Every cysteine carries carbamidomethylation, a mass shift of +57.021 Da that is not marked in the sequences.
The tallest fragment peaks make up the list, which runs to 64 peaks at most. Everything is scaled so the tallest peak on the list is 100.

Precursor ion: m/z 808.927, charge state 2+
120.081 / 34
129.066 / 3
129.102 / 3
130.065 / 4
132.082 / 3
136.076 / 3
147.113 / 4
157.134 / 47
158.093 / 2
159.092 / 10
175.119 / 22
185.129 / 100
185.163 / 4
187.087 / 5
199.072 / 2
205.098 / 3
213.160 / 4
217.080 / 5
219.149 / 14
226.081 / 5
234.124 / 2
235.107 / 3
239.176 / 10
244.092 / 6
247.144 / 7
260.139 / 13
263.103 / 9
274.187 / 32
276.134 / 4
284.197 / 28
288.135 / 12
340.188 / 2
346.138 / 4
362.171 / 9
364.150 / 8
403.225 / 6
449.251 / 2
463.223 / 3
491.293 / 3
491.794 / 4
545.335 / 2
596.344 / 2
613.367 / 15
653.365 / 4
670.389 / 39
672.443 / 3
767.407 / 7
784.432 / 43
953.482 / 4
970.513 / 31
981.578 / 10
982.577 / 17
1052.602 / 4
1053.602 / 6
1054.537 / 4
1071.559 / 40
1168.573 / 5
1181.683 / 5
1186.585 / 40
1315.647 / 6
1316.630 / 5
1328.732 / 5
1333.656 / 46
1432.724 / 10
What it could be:
1. ALVFDTWNGPLEVR	very high
Modified residues: none
Molecular formula: C75H113N19O21
Theoretical neutral mass: 1615.8358 Da
Explained intensity: 84%
Bond coverage: 10 of 13
Taxon: Caenorhabditis elegans
Observed mass: 1615.839 Da
Stretches of unproven order: A1-L2, P10-E12
Peak annotations: Imm-F = 120.081; a2 = 157.134; y1-17 = 158.093; Imm-W = 159.092; y1 = 175.119; b2 = 185.129; LV-28 internal = 185.163; LV internal = 213.160; VF-28 internal = 219.149; FD-28 internal = 235.107; VF internal = 247.144; TW-28 internal = 260.139; FD internal = 263.103; y2 = 274.187; b3 = 284.197; TW internal = 288.135; PLE internal = 340.188; FDT-18 internal = 346.138; VFD internal = 362.171; FDT internal = 364.150; VFDT internal = 463.223; y5-17 = 596.344; y5 = 613.367; y6-17 = 653.365; y6 = 670.389; y7-17 = 767.407; y7 = 784.432; y8-17 = 953.482; y8 = 970.513; y9-17 = 1054.537; y9 = 1071.559; y10-18 = 1168.573; y10 = 1186.585; y11-18 = 1315.647; y11-17 = 1316.630; y11 = 1333.656; y12 = 1432.724

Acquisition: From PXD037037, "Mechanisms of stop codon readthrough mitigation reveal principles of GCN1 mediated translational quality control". Species in the dataset: Caenorhabditis elegans and Homo sapiens. The proteins had been digested by trypsin. Mass spectrometer Q Exactive HF, fragmentation HCD.